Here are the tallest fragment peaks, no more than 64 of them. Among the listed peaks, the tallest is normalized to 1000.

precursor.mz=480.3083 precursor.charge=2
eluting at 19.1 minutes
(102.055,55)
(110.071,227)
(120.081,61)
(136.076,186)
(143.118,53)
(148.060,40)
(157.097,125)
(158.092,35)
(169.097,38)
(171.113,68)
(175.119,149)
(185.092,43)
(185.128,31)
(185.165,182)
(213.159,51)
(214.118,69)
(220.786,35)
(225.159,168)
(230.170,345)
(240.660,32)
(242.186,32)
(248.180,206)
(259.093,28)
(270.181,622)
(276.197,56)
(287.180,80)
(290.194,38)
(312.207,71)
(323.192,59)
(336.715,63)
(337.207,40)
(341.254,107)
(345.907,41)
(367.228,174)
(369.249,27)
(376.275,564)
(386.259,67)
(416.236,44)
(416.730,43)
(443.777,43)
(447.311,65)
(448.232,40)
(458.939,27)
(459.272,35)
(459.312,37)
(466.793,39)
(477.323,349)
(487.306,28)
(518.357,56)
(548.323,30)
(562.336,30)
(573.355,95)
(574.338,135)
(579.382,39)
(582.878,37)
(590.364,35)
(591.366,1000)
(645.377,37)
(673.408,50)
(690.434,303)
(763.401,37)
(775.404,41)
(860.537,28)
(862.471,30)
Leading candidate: VGLVNTK[+229.1629] [0.99]
Molecular formula: C40[13C]4H79N10[15N]O12
Cleavages seen: 6 of 6
Peak assignments: 376.275 = y1, 477.323 = y2, 591.366 = y3, 690.434 = y4, 860.537 = y6, 157.097 = b2, 270.181 = b3, 369.249 = b4, 459.312 = y2-H2O, 573.355 = y3-H2O, 574.338 = y3-NH3, 673.408 = y4-NH3, 336.715 = y4-H2O²⁺, 337.207 = y4-NH3²⁺, 242.186 = a3, 341.254 = a4, 143.118 = int. GL-CO, 171.113 = int. GL, 185.165 = int. LV-CO, 213.159 = int. LV, 214.118 = int. VN, 230.170 = tag ion

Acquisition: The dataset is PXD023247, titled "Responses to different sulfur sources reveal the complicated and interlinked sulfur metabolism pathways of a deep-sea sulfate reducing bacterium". Sample: Oceanidesulfovibrio marinus. The sample: run type: fraction series; strain: CS1; material: cells. The proteins had been digested by trypsin. Instrument: Q Exactive Plus (fragmentation by HCD).